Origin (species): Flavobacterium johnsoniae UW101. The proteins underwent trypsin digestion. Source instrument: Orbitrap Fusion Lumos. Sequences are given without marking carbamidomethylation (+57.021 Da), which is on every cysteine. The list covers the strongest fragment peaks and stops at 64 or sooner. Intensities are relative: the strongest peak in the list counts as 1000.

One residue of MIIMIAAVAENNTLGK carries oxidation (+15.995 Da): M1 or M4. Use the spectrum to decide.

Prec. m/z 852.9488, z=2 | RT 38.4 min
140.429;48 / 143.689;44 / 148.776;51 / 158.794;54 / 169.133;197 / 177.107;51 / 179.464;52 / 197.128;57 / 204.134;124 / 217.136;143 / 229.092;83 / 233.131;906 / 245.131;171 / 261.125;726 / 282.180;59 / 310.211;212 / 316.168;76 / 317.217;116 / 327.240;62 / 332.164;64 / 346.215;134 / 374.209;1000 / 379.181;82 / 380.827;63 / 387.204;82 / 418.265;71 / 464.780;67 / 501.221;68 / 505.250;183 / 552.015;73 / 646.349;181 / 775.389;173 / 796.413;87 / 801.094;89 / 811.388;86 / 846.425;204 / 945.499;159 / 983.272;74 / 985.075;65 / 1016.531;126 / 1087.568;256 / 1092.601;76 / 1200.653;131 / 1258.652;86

There is a fit between b2 at 261.125 and b3 at 374.209 and M1, and none between b2 at 261.125 and b3 at 374.209 and M4. M1 is the modified position, so the peptide reads M(+15.99)IIMIAAVAENNTLGK.

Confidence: 0.98
Fragment annotation:
204.134 y2 +GK
317.217 y3 +L
418.265 y4 +T
646.349 y6 +NN
775.389 y7 +E
846.425 y8 +A
945.499 y9 +V
1016.531 y10 +A
1087.568 y11 +A
1200.653 y12 +I
261.125 b2 +M(+15.99)I
374.209 b3 +I
505.250 b4 +M
197.128 b2-CH4SO
310.211 b3-CH4SO
233.131 a2
346.215 a3
217.136 internal IM-CO
229.092 internal NN
245.131 internal IM
316.168 internal MIA
387.204 internal MIAA